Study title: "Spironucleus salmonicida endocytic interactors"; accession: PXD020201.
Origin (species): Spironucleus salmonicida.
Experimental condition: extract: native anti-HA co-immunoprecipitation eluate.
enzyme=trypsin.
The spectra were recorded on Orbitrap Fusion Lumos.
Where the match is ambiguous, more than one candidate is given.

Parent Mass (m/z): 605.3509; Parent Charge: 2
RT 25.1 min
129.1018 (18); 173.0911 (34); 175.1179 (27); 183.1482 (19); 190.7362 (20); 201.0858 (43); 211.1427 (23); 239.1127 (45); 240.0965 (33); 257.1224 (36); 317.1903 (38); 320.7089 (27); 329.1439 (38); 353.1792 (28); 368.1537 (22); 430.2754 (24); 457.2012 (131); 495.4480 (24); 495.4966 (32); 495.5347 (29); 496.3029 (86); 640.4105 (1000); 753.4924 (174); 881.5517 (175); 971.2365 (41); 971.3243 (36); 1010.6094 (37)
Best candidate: AEQQIPIIAAR, high, 99%
Modified residues: none
Formula: C53H92N16O16
Explained intensity: 80%
Bonds covered: 7 of 10
Protein match: Trichohyalin-plectin-homology domain-containing protein (SS50377_12005, V6LTC8)
Protein positions: 456-466
Taxon: Spironucleus salmonicida
Peak assignments: {"175.1179": "y1", "317.1903": "y3", "430.2754": "y4", "640.4105": "y6", "320.7089": "y6 2+", "753.4924": "y7", "881.5517": "y8", "201.0858": "b2", "329.1439": "b3", "457.2012": "b4", "173.0911": "a2", "183.1482": "internal IP-CO", "211.1427": "internal IP", "257.1224": "internal QQ"}